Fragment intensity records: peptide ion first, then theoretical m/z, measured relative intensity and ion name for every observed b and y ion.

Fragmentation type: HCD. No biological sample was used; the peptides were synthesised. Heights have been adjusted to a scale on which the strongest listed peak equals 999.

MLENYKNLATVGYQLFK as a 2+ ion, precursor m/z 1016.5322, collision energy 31
147.113	352	y_1
245.132	638	b_2
294.181	880	y_2
374.174	389	b_3
407.265	509	y_3
488.217	387	b_4
535.324	323	y_4
539.273	34	b_9^2+
651.281	533	b_5
667.842	106	b_12^2+
691.396	145	y_12^2+
698.387	211	y_5
755.409	999	y_6
779.376	123	b_6
829.949	120	y_14^2+
854.477	430	y_7
893.419	235	b_7
943.479	51	b_16^2+
951.012	111	y_16^2+
955.525	584	y_8
1006.503	251	b_8
1026.562	875	y_9
1077.540	168	b_9
1139.646	437	y_10
1178.587	89	b_10
1253.689	796	y_11
1277.656	85	b_11
1334.677	95	b_12
1381.784	386	y_12
1544.847	98	y_13

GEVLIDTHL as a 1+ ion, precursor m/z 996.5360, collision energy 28
269.161	999	y_2
286.140	400	b_3
370.208	915	y_3
399.224	531	b_4
485.235	946	y_4
512.308	169	b_5
598.320	415	y_5
627.335	141	b_6
711.404	262	y_6
728.383	268	b_7
810.472	160	y_7
865.441	655	b_8

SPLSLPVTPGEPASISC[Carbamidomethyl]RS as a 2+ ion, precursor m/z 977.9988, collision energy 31
185.092	139	b_2
262.151	14	y_2
298.176	558	b_3
385.208	506	b_4
422.182	21	y_3
498.292	283	b_5
509.214	87	y_4
580.772	88	y_11^2+
595.345	33	b_6
622.298	38	y_5
631.296	95	y_12^2+
694.413	37	b_7
709.330	32	y_6
729.356	129	y_14^2+
780.367	10	y_7
785.898	40	y_15^2+
795.461	36	b_8
877.420	307	y_8
934.483	5	y_18^2+
1006.462	12	y_9
1063.484	40	y_10
1078.578	10	b_11
1160.536	599	y_11
1261.584	178	y_12
1360.653	54	y_13
1457.705	999	y_14
1570.789	44	y_15
1657.821	32	y_16
1770.906	9	y_17

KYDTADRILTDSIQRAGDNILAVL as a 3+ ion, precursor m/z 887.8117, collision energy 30
132.102	72	y_1
231.170	347	y_2
292.166	23	b_2
302.207	33	y_3
407.193	23	b_3
415.292	17	y_4
538.790	28	b_9^2+
589.314	12	b_10^2+
646.828	76	b_11^2+
690.344	22	b_12^2+
694.304	20	b_6
746.886	18	b_13^2+
814.467	11	y_8
888.966	28	b_15^2+
924.484	17	b_16^2+
1010.508	159	b_18^2+
1067.530	547	b_19^2+
1124.072	763	b_20^2+
1180.614	358	b_21^2+
1185.635	34	y_22^2+
1216.132	999	b_22^2+
1265.667	70	b_23^2+
1267.167	25	y_23^2+
1292.648	31	b_11

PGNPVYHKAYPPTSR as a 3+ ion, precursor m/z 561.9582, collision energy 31
155.081	356	b_2
175.119	113	y_1
269.124	582	b_3
279.156	228	y_5^2+
363.199	30	y_3
447.235	197	b_8^2+
460.251	353	y_4
460.253	353	y_8^2+
482.754	147	b_9^2+
528.783	118	y_9^2+
557.304	999	y_5
564.285	247	b_10^2+
610.315	194	y_10^2+
612.812	53	b_11^2+
628.309	291	b_6
708.375	890	y_12^2+
720.367	381	y_6
765.397	322	y_13^2+
791.405	594	y_7
793.907	554	y_14^2+
919.500	202	y_8
1056.558	80	y_9
1127.563	55	b_10
1219.622	57	y_10

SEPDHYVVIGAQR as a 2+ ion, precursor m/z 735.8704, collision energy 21
175.119	18	y_1
217.082	26	b_2
374.215	9	y_3
431.236	73	y_4
521.793	114	y_9^2+
544.320	51	y_5
566.221	54	b_5
627.833	999	y_11^2+
643.389	77	y_6
692.354	12	y_12^2+
729.284	74	b_6
742.457	110	y_7
828.352	55	b_7
905.520	89	y_8
927.421	39	b_8
1040.505	42	b_9
1042.579	23	y_9
1097.526	8	b_10
1254.659	35	y_11
1296.622	10	b_12

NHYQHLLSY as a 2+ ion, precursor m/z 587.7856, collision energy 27
182.081	133	y_1
252.109	316	b_2
269.113	453	y_2
340.649	323	b_5^2+
382.197	109	y_3
397.191	999	b_6^2+
415.172	73	b_3
453.733	813	b_7^2+
495.281	24	y_4
497.249	599	b_8^2+
530.764	100	y_8^2+
543.231	80	b_4
632.340	67	y_5
680.290	368	b_5
760.399	33	y_6
793.374	312	b_6
906.458	250	b_7
923.462	168	y_7
993.490	28	b_8

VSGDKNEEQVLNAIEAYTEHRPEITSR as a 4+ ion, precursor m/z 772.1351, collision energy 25
175.119	19	y_1
187.108	93	b_2
244.129	8	b_3
359.156	24	b_4
429.743	19	y_7^2+
430.193	31	b_8^2+
476.283	19	y_4
487.248	36	y_12^3+
487.251	36	b_5
494.223	612	b_9^2+
498.273	93	y_8^2+
530.262	87	y_13^3+
543.757	563	b_10^2+
562.794	34	y_9^2+
567.957	110	y_14^3+
591.636	58	y_15^3+
600.299	186	b_11^2+
601.294	53	b_6
613.318	89	y_10^2+
629.650	138	y_16^3+
657.320	199	b_12^2+
667.345	210	y_17^3+
692.839	647	b_13^2+
694.849	234	y_11^2+
700.367	64	y_18^3+
702.378	37	y_6
730.368	438	y_12^2+
743.054	23	y_19^3+
749.381	79	b_14^2+
794.889	999	y_13^2+
795.387	900	b_21^3+
813.902	36	b_15^2+
849.421	16	b_16^2+
851.431	711	y_14^2+
859.379	75	b_8
886.950	363	y_15^2+
943.971	800	y_16^2+
967.144	32	y_25^3+
987.438	234	b_9
995.538	13	y_8
996.155	61	y_26^3+
1000.513	305	y_17^2+
1050.048	59	y_18^2+
1086.506	186	b_10
1199.590	62	b_11
1313.633	14	b_12
1384.670	25	b_13